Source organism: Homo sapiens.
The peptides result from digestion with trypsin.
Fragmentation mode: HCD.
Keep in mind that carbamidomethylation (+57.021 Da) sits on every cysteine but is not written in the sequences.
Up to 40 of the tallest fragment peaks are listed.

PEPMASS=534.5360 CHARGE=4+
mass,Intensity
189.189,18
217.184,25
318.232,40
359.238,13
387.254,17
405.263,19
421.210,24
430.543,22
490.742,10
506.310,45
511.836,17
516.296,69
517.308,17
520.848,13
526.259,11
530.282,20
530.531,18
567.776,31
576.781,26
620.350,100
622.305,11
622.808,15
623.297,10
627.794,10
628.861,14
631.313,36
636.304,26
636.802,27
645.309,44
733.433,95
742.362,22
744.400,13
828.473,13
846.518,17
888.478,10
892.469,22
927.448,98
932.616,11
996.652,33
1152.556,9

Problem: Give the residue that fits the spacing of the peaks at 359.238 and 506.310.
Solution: Spacing 147.072 -> phenylalanine (F), residue mass 147.068.

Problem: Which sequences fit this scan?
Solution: [Carbamyl]-RPIMSNHTATHILNFALR
Conf.: very high, 99%

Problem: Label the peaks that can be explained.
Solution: 620.350 (y5) | 733.433 (y6) | 506.310 (y4) | 645.309 (b11^2) | 567.776 (b10-18^2) | 636.802 (b11-17^2) | 636.304 (b11-18^2) | 576.781 (b10^2) | 742.362 (b6) | 430.543 (b11^3) | 530.282 (precursor-17^4) | 530.531 (precursor-17^4 iso1) | 846.518 (y7) | 628.861 (y11^2) | 359.238 (y3) | 526.259 (b9^2) | 490.742 (b8^2) | 1152.556 (b10)

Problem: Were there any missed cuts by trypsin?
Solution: No, none.

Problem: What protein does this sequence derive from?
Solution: Alanine--tRNA ligase, cytoplasmic (AARS1, P49588), residues 599 to 616.

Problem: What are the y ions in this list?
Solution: y3, y4, y5, y6, y7 and y11.